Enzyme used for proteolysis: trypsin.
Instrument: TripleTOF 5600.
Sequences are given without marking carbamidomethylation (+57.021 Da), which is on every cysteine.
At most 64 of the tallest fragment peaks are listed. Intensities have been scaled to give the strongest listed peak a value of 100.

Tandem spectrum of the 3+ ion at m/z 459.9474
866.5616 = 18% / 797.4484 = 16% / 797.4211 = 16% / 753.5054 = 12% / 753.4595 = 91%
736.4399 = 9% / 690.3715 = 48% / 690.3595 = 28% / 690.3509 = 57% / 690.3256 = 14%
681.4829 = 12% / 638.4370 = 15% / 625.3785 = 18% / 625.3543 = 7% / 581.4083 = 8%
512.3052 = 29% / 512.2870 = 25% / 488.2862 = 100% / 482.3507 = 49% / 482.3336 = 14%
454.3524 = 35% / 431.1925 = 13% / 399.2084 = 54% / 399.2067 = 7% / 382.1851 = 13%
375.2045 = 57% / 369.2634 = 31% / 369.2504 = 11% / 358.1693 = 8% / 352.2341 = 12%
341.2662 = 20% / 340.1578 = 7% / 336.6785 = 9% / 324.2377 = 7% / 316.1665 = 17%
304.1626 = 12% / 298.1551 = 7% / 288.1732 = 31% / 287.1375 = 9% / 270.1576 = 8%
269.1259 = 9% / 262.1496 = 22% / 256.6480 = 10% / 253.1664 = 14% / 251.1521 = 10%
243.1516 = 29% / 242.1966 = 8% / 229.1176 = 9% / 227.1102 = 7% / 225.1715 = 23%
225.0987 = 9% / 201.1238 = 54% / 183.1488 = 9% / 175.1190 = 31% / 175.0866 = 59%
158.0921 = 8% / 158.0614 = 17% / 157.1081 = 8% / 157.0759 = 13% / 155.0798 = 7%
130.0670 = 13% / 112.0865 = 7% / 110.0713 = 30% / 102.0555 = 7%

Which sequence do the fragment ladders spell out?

In neutral form, the 3+ precursor at m/z 459.9474 has a mass of 1376.820 Da.

y ladder from the C-terminus, baseline water + proton = 19.018:
y1 175.1190: +156.1012 = R
y2 262.1496: +87.0306 = S
y3 399.2084: +137.0588 = H
y4 512.2870: +113.0786 = L/I
y5 625.3785: +113.0915 = L/I
y7 797.4211: +172.0426 = possibly D + G
Whole peptide (MH+) minus the last y ion: 580.41 = a stretch that the mass alone does not identify

b ions read from the N-terminal end; the starting point is a proton (1.007):
b(n) 369.2634: +368.2561 = a stretch that the mass alone does not identify
b(n) 482.3507: +113.0873 = L/I
b(n) 581.4083: +99.0576 = V
b(n) 638.4370: +57.0287 = G
b(n) 753.4595: +115.0225 = D
b(n) 866.5616: +113.1021 = L/I

That gives [368.2561 Da]LVGDLLHSR; these steps do not settle the rest. Mass does not tell L from I, so L stands for either.

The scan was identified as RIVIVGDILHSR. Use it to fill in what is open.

368.2561: RIV, 368.254 by calculation
Peptide mass: 1376.825 Da (calculated).

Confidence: almost certain, 99%
Marked peaks:
- immonium H, 110.0713
- immonium R-NH3, 112.0865
- y1-H2O, 157.1081
- y1-NH3, 158.0921
- y1, 175.1190
- a2, 242.1966
- b2-NH3, 253.1664
- y4 2+, 256.6480
- y2, 262.1496
- a3, 341.2662
- b3-NH3, 352.2341
- int VIVG, 369.2504
- b3, 369.2634
- y3-NH3, 382.1851
- y3, 399.2084
- a4, 454.3524
- b4, 482.3507
- y4, 512.2870
- b5, 581.4083
- y5, 625.3785
- b6, 638.4370
- b7-NH3, 736.4399
- b7, 753.4595
- y7, 797.4211
- b8, 866.5616